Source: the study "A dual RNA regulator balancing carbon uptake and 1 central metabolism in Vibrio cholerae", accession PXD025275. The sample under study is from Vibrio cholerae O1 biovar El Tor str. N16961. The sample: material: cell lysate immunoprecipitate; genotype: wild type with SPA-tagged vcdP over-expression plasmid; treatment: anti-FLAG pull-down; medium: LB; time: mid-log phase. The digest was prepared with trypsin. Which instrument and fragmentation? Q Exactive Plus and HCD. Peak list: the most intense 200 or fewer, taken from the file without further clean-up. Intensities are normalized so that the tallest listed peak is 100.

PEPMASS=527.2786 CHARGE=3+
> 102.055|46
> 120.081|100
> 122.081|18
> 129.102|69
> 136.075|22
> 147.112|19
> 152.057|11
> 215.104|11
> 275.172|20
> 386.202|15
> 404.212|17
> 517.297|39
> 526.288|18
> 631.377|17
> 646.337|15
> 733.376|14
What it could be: {"KLELFESSELEAGK": 0.99}
Modified residues: none | Calculated monoisotopic mass: 1578.8141 Da | Backbone bonds with an ion: 7 of 13 | From protein: protein-N(pi)-phosphohistidine--D-fructose phosphotransferase (VC_1826, Q9KR21) | Location: 521-534 | Neutral mass: 1578.814 Da | Order not fixed by the main ion series: K1-F5, E6-S7, A12-G13
Fragment ions: y1 at 147.112 | y3 at 275.172 | y4 at 404.212 | y5 at 517.297 | y6 at 646.337 | y7 at 733.376 | b5 at 631.377 | y1-18 at 129.102 | y4-18 at 386.202 | imm E at 102.055 | imm F at 120.081